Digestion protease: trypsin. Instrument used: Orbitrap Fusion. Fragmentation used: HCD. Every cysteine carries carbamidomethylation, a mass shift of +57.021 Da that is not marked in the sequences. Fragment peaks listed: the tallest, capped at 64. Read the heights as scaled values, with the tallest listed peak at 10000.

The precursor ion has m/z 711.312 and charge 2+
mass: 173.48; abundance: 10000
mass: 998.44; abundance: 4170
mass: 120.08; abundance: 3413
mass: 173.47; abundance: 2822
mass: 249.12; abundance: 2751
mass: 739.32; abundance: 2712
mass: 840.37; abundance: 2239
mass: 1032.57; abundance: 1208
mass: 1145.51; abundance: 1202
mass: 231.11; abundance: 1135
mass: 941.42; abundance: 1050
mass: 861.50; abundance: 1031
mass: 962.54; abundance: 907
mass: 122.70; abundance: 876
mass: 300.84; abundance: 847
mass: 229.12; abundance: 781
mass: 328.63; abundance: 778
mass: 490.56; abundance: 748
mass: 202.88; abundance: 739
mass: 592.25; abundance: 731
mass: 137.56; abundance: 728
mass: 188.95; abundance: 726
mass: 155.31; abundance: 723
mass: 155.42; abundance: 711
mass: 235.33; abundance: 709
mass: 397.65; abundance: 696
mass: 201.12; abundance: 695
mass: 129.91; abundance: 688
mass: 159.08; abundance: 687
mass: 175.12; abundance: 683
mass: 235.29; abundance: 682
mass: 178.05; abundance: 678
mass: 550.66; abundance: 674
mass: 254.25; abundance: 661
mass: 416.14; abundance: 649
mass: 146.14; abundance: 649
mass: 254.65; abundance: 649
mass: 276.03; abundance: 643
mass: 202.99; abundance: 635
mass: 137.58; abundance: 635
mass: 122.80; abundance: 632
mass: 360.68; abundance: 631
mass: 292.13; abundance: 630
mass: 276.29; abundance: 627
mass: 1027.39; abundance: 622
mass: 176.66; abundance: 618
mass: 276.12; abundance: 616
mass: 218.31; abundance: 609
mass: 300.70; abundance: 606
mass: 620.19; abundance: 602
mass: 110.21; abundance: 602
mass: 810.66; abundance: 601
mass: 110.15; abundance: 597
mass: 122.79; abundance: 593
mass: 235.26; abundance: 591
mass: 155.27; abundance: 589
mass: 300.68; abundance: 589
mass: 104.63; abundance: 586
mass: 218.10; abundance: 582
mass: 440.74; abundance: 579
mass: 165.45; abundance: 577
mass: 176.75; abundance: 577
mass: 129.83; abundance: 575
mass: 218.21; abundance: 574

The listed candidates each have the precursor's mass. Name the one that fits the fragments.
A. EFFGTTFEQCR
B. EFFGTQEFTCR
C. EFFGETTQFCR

Answer: A, EFFGTTFEQCR. b and y ions with a match: 7 for A, 5 for B and 4 for C.

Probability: 99%
What each peak is: 120.08 -> immonium F, 175.12 -> y1, 249.12 -> a2, 592.25 -> y4, 739.32 -> y5, 840.37 -> y6, 941.42 -> y7, 998.44 -> y8, 1145.51 -> y9